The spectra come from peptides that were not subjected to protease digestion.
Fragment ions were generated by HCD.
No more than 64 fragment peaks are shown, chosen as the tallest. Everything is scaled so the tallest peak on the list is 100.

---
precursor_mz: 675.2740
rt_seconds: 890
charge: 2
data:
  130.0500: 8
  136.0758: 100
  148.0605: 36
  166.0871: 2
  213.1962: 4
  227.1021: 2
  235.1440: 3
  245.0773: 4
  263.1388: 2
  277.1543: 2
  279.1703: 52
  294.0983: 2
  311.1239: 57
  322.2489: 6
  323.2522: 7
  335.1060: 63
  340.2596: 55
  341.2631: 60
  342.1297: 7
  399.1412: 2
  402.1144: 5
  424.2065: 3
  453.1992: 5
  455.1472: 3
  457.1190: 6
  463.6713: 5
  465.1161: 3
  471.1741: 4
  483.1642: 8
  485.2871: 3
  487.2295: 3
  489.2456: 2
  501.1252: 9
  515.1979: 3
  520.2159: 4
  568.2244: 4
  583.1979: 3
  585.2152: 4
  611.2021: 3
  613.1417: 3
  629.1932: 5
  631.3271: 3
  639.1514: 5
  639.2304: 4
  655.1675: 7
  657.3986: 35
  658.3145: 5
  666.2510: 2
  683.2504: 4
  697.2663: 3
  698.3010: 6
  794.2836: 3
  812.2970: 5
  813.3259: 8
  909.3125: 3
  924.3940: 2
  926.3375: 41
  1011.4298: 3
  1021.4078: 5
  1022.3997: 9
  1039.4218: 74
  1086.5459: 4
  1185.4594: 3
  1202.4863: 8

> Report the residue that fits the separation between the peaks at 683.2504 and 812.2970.
Gap of 129.0466 observed, consistent with residue mass 129.0426 for glutamate (E).

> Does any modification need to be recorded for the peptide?
Negative.

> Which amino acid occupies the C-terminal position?
Glutamate, written E.

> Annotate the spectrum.
148.0605: y1 +E, 311.1239: y2 +Y, 424.2065: y3 +L, 342.1297: b3 +DPE, 568.2244: b5 +PE, 683.2504: b6 +D, 812.2970: b7 +E, 926.3375: b8 +N, 1039.4218: b9 +L, 1202.4863: b10 +Y, 130.0500: y1-H2O, 794.2836: b7-H2O, 909.3125: b8-NH3, 1021.4078: b9-H2O, 1022.3997: b9-NH3, 1185.4594: b10-NH3, 1011.4298: a9, 227.1021: internal-PE, 245.0773: internal-ED, 277.1543: internal-LY, 453.1992: internal-PEPE, 471.1741: internal-EPED, 585.2152: internal-PEDEN, 697.2663: internal-PEPEDE, 698.3010: internal-PEDENL, 136.0758: imm(Y)

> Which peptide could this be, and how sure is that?
DPEPEDENLYE (98%)

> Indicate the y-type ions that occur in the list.
y1, y2 and y3.

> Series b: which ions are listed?
b3, b5, b6, b7, b8, b9 and b10.